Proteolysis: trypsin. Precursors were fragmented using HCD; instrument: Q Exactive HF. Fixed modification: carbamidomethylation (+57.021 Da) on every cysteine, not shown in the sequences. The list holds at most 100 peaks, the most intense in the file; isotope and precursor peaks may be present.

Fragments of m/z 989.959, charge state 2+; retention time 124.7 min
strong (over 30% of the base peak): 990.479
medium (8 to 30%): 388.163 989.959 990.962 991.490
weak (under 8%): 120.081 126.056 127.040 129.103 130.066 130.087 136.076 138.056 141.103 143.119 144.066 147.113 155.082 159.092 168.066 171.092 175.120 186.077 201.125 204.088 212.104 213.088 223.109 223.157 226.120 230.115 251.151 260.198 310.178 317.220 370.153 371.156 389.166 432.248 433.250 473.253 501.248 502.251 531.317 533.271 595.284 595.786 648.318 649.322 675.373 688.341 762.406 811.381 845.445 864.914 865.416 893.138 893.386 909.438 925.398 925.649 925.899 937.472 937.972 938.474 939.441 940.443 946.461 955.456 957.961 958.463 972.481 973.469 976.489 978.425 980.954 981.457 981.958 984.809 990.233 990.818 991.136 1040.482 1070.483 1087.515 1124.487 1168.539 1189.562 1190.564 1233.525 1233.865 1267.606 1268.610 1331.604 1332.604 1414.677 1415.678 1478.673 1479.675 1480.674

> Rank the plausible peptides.
SYHIFYQMM(ox)SGSVN(deam)GLK (prob. 99%)

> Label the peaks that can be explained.
  989.96 precursor^2
  388.16 b3
  129.10 y1-H2O
  432.25 y4
  501.25 b4
  136.08 Imm-Y
  147.11 y1
  370.15 b3-H2O
  317.22 y3
  648.32 b5
  389.17 b3 13C
  223.16 internal HI-CO
  120.08 Imm-F
  251.15 internal HI
  130.09 y1-NH3
  1478.67 y13
  1414.68 y13-CH4SO
  1479.68 y13 13C
  981.46 precursor-NH3^2
  1415.68 y13-CH4SO 13C
  958.46 precursor-CH4SO^2 13C
  811.38 b6
  762.41 y8
  865.42 y15^2 13C
  1331.60 y12
  1267.61 y12-CH4SO
  939.44 b7
  957.96 precursor-CH4SO^2
  864.91 y15^2
  502.25 b4 13C
  980.95 precursor-H2O^2
  1332.60 y12 13C
  473.25 a4
  1040.48 y10
  433.25 y4 13C
  909.44 y9
  675.37 y7
  981.96 precursor-NH3^2 13C
  531.32 y5
  649.32 b5 13C
  1168.54 y11
  845.45 y9-CH4SO
  940.44 b7 13C
  260.20 y2
  1268.61 y12-CH4SO 13C
  1070.48 b8
  1480.67 y13 13C2
  223.11 a2
  371.16 b3-H2O 13C

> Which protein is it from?
Myosin heavy chain, muscle (A0A8R2LWZ0), residues 282 to 298; it is shared, with other genes numbering 27.